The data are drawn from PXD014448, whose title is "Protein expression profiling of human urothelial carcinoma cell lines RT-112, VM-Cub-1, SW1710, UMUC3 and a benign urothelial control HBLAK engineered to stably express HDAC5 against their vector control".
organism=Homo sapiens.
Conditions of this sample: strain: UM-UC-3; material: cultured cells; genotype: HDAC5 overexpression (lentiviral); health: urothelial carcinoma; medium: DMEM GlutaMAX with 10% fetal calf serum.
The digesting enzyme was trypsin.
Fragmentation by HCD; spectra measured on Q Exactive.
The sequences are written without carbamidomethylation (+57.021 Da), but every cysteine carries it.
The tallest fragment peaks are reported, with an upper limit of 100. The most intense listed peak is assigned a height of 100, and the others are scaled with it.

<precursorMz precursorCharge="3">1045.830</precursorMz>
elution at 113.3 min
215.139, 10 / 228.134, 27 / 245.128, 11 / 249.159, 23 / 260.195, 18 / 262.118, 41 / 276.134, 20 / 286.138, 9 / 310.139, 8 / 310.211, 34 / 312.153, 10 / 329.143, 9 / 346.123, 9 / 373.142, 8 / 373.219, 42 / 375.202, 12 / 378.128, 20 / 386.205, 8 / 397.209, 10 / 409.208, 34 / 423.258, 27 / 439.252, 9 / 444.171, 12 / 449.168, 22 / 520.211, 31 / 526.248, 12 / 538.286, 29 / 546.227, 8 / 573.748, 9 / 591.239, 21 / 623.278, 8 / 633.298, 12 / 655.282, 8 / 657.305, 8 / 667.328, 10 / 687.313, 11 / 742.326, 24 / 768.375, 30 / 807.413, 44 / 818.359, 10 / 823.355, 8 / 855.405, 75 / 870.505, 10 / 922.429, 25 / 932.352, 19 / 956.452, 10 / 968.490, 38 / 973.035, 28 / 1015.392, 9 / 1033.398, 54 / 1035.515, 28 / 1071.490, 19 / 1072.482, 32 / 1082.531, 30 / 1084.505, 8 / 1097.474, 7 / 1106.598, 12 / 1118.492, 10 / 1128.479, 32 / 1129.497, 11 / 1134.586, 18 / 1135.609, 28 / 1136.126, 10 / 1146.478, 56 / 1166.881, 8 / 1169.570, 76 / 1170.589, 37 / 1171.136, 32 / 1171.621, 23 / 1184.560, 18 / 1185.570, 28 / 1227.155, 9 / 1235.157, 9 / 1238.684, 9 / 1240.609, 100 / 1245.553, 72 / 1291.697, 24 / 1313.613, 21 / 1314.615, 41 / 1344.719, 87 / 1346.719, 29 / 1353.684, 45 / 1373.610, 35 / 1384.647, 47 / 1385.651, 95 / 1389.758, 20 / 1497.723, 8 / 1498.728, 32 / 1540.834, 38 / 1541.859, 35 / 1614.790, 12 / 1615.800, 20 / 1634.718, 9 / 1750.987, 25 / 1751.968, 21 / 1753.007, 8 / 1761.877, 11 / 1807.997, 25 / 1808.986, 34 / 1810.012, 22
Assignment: LYDQCHDTLVQFGGFLASNLSTEDYIK at M+1
Confidence in the match: 90%
Next best: n/a
Mods: only the fixed ones
Elemental formula: C140H208N34O46S
Theoretical neutral mass: 3133.4703 Da
Source protein: THO complex subunit 2 (THOC2, Q8NI27)
Protein positions: 769-795
Fragment matches:
- a(2), 249.159
- y(2), 260.195
- internal FGG, 262.118
- internal TED, 346.123
- internal VQF, 375.202
- internal LASN, 386.205
- y(3), 423.258
- y(4), 538.286
- b(9)^2+, 573.748
- b(10)^2+, 623.278
- y(5), 667.328
- b(11)^2+, 687.313
- y(6), 768.375
- y(7), 855.405
- b(7), 932.352
- y(8), 968.490
- b(8)-18, 1015.392
- b(8), 1033.398
- y(9), 1082.531
- a(9), 1118.492
- b(9)-18, 1128.479
- b(9), 1146.478
- y(10), 1169.570
- y(11), 1240.609
- b(10), 1245.553
- y(12), 1353.684
- b(11), 1373.610
- y(15), 1614.790
- y(15) iso1, 1615.800
- b(14), 1634.718
- y(16), 1761.877